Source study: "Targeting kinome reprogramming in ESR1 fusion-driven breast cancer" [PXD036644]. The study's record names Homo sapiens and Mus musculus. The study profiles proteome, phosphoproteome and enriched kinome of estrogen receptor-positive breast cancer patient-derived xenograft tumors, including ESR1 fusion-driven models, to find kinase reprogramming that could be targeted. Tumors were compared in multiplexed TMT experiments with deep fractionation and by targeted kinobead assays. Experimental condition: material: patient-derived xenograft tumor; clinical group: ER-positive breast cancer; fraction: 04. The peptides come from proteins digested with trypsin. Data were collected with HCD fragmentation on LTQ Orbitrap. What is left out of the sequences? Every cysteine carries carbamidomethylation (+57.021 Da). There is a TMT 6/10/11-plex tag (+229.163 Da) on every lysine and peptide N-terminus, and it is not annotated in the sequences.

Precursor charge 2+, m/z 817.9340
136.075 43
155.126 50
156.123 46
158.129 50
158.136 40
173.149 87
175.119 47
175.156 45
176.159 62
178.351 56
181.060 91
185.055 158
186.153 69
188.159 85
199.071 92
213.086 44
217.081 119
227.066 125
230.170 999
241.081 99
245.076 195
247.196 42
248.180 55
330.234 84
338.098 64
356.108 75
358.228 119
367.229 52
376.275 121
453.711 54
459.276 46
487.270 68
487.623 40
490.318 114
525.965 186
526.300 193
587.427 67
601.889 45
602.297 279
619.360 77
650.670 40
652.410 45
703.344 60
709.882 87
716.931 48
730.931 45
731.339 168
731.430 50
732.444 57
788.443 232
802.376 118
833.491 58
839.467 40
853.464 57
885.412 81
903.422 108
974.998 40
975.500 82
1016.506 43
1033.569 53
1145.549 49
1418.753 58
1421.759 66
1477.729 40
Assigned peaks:
  376.275 y1 +K
  490.318 y2 +N
  619.360 y3 +E
  732.444 y4 +L
  833.491 y5 +T
  1033.569 y7 +EA
  358.228 b1 +Q
  487.270 b2 +E
  602.297 b3 +D
  731.339 b4 +E
  802.376 b5 +A
  903.422 b6 +T
  1016.506 b7 +L
  1145.549 b8 +E
  885.412 b6-H2O
  330.234 a1
  459.276 a2
  703.344 a4
  230.170 whole tag
Proposed sequence: QEDEATLENK
Assignment confidence: confident
Theoretical neutral mass: 1633.8565 Da; Precursor error: -1.9 ppm; Explained intensity: 44%; Protein: Fatty-acid amide hydrolase 2 (FAAH2, Q6GMR7); Precursor neutral mass: 1633.853 Da